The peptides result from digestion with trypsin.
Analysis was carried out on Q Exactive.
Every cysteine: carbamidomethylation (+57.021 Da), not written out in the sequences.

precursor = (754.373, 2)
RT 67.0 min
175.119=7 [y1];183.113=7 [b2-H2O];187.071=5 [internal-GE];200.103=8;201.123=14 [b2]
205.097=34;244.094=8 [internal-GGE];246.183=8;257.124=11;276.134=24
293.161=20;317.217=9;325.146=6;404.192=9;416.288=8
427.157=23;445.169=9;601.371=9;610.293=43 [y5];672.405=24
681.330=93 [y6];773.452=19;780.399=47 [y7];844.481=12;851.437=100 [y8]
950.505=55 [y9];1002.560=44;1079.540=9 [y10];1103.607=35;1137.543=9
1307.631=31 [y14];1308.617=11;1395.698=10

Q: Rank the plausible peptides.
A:
1. ISGGGGEVAVAGSQYR - 90%
Looks chimeric with: FGAQTGTATAGQVAVK (2+, m/z 753.90): b2 205.097, y2 246.183, b3 276.134, y3 317.217, b4 404.192, y4 416.288, y7 672.405, y8 773.452, y9 844.481, y11 1002.560, y12 1103.607